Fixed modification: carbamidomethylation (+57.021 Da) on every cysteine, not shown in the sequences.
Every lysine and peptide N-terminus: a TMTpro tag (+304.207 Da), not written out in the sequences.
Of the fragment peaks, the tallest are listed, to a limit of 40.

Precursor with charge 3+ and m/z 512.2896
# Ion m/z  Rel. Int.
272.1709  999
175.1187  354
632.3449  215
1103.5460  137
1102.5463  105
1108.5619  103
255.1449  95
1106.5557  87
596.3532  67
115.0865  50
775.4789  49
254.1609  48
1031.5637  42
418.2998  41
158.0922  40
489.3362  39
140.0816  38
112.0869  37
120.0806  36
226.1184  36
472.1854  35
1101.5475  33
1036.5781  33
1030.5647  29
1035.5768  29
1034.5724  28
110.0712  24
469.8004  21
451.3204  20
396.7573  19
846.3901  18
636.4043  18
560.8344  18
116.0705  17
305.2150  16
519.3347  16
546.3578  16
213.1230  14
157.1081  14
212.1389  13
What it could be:
1) LAFRPQMDPR 99%
Theoretical neutral mass: 1533.8411 Da; Error: +3.8 ppm; Backbone bonds with an ion: 6 of 9; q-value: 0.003; Protein: Protein adenylyltransferase SelO, mitochondrial (SELENOO, Q9BVL4); Location: 492-501; Precursor neutral mass: 1533.847 Da; Order taken from the database: P5-D8
Labelled peaks: 175.1187 is y1 | 272.1709 is y2 | 418.2998 is b1 | 489.3362 is b2 | 636.4043 is b3 | 396.7573 is b4²⁺ | 632.3449 is b8²⁺ | 157.1081 is y1-H2O | 158.0922 is y1-NH3 | 254.1609 is y2-H2O | 255.1449 is y2-NH3 | 775.4789 is b4-NH3 | 226.1184 is int(PQ) | 472.1854 is int(PQMD) | 112.0869 is imm(R-NH3) | 120.0806 is imm(F) | 305.2150 is tag ion

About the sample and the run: The origin of the sample is Homo sapiens. Experimental condition: material: cells. Proteins were subjected to digestion with trypsin. For these spectra the fragmentation method was HCD.